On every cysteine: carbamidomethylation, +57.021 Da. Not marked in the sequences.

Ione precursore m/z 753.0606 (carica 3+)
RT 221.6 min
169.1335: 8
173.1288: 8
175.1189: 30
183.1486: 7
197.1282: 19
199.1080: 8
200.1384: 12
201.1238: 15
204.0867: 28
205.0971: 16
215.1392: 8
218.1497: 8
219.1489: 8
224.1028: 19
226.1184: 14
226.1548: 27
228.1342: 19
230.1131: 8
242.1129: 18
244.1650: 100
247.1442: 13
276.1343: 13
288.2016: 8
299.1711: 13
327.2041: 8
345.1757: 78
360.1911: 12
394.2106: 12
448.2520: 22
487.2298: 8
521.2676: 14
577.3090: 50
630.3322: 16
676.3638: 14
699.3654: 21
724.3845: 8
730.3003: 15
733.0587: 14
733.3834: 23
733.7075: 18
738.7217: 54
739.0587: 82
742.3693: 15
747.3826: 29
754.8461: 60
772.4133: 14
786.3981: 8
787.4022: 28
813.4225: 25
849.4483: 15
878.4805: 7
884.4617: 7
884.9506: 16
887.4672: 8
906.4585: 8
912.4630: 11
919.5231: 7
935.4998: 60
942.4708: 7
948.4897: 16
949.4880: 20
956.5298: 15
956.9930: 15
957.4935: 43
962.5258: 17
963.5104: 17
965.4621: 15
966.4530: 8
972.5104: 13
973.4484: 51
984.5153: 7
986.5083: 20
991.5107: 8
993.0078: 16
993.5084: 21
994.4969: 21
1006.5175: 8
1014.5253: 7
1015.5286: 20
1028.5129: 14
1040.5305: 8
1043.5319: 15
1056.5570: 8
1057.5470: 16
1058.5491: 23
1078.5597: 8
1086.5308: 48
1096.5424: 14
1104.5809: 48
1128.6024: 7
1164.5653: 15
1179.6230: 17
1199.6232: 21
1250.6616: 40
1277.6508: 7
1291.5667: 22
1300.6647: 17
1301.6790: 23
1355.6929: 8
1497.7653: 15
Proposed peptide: (+43.01)-KTDPSGLSKTIICHVEGFPK, probability 0.95
Protein match: CD166 antigen (ALCAM, Q13740) | Position in protein: 423-442 | Precursor neutral mass: 2256.160 Da | Order not fixed by the main ion series: P4-L7, S8-K9, V15-E16, G17-F18, P19-K20
Ion assignments:
- internal-PSG-H2O, 224.1028
- y(2)-H2O+, 226.1548
- internal-PSG, 242.1129
- y(2)+, 244.1650
- internal-SGLS, 345.1757
- a(3)+, 360.1911
- y(4)+, 448.2520
- y(8)++, 487.2298
- b(10)-NH3++, 521.2676
- y(6)+, 676.3638
- b(7)+, 742.3693
- p-NH3+++, 747.3826
- y(7)+, 813.4225
- y(17)++, 935.4998
- b(9)+, 957.4935
- y(8)+, 973.4484
- y(18)++, 993.0078
- y(18)++ iso1, 993.5084
- b(10)-H2O+, 1040.5305
- y(19)++, 1043.5319
- b(10)+, 1058.5491
- y(9)+, 1086.5308
- y(10)+, 1199.6232
- y(11)+, 1300.6647
- y(11)+ iso1, 1301.6790
- y(13)-H2O+, 1497.7653

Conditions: Derived from Homo sapiens. Experimental condition: strain: LoVo. The peptides come from proteins digested with trypsin. For these spectra the fragmentation method was HCD.